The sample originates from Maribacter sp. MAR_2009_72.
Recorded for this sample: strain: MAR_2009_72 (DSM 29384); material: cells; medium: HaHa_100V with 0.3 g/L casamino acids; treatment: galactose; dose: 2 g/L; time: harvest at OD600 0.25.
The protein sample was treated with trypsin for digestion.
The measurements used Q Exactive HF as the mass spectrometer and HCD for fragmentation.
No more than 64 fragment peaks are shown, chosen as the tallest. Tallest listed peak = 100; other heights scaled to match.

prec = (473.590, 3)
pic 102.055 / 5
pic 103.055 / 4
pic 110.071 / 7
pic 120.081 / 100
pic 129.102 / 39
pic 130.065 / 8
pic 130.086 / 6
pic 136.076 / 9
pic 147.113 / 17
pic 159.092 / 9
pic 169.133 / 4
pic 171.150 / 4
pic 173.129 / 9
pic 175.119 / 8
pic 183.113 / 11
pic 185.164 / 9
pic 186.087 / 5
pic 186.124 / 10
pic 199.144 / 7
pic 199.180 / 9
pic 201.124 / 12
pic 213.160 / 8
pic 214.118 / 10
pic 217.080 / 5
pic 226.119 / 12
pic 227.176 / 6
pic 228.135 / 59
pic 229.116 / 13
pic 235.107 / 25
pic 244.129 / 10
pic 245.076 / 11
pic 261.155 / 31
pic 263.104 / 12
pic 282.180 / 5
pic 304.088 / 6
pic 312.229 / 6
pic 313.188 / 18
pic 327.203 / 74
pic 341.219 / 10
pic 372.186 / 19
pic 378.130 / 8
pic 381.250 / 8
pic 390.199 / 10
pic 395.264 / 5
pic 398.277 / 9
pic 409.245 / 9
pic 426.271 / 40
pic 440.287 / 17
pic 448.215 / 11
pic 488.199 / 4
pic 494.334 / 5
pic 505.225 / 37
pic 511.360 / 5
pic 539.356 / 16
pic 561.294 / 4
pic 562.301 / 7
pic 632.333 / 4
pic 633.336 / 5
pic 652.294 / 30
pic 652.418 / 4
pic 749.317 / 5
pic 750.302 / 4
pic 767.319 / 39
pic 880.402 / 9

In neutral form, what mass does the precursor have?
The neutral mass is 1417.748 Da, from (m/z − 1.00728) × 3.

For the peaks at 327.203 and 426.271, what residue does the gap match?
With a residue mass of 99.068, valine (V) matches the gap of 99.068.

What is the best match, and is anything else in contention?
LNVVILDFDENK
Reliability: 99%
Next best: none

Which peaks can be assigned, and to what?
102.055 [imm(E)] | 120.081 [imm(F)] | 129.102 [y1-18] | 130.086 [y1-17] | 147.113 [y1] | 171.150 [int VV-28] | 185.164 [int VI-28] | 186.124 [int NV-28] | 199.144 [int VV] | 199.180 [int IL-28] | 201.124 [int LD-28] | 213.160 [int VI] | 214.118 [int NV] | 217.080 [int DE-28] | 227.176 [int IL] | 228.135 [b2] | 229.116 [int LD] | 235.107 [int DF-28] | 244.129 [y2-17] | 245.076 [int DE] | 261.155 [y2] | 263.104 [int DF] | 312.229 [int VVI] | 313.188 [int NVV] | 327.203 [b3] | 372.186 [y3-18] | 378.130 [int DFD] | 390.199 [y3] | 398.277 [a4] | 409.245 [b4-17] | 426.271 [b4] | 488.199 [y4-17] | 505.225 [y4] | 511.360 [a5] | 539.356 [b5] | 652.294 [y5] | 749.317 [y6-18] | 767.319 [y6] | 880.402 [y7]

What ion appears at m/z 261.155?
The ion at m/z 261.155 is y2, corresponding to the last 2 residues (NK), charge 1+.

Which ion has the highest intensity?
Ion imm(F) is the peak at m/z 120.081: the immonium ion of phenylalanine.

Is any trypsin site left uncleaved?
No site was missed.

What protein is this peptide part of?
Small ribosomal subunit protein bS1 (SAMN05192540_0069, A0A1H4J1W1, Maribacter dokdonensis), residues 286 to 297 (shared; other genes: 2).